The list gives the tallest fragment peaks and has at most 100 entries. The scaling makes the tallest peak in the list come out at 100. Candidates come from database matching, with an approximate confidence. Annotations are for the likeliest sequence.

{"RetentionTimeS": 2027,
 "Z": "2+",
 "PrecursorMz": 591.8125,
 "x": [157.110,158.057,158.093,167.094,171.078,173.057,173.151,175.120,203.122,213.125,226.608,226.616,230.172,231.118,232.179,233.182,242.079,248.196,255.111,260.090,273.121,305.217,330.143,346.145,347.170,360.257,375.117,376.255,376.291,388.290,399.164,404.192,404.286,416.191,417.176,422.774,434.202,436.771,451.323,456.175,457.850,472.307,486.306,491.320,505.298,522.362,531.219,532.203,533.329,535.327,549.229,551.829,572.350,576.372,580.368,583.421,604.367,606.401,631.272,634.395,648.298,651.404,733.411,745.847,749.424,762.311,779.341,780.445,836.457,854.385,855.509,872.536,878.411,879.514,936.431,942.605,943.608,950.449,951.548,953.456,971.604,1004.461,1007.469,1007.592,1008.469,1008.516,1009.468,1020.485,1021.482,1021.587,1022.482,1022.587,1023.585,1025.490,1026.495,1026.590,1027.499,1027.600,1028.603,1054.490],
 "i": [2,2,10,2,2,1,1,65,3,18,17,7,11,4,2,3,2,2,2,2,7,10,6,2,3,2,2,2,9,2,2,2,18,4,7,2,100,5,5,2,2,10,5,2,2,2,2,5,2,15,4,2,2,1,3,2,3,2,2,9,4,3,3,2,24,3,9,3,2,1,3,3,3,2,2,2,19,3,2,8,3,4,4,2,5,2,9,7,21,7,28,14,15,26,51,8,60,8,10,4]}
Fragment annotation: 157.110: y1-H2O, 158.093: y1-NH3, 175.120: y1, 242.079: internal DSG-H2O, 260.090: internal DSG, 273.121: y2-NH3, 305.217: tag ion, 330.143: y3-NH3, 346.145: internal MVD, 347.170: y3, 375.117: internal DSGD, 376.291: a1, 404.286: b1, 416.191: y4-H2O, 417.176: y4-NH3, 434.202: y4, 531.219: y5-H2O, 532.203: y5-NH3, 535.327: b2, 549.229: y5, 606.401: a3, 631.272: y6-NH3, 634.395: b3, 648.298: y6, 749.424: b4, 762.311: y7-NH3, 779.341: y7, 836.457: b5
Top hit: (tmtpro)-VMVDSGDR
Confidence: 0.99
Explained intensity: 41% | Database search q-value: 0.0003 | Source protein: Ral GTPase-activating protein subunit beta (Ralgapb, Q8BQZ4) | Position in protein: 785-792

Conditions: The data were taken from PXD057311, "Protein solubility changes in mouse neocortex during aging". Taxonomy: Mus musculus. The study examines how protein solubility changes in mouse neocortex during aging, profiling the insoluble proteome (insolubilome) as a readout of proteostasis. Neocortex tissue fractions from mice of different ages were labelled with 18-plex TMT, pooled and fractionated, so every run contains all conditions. The sample: run type: fraction series; material: neocortex; fraction: basic pH fraction 54. Cleaved with trypsin. For these measurements the instrument was Orbitrap Exploris 480 and fragmentation was done by HCD.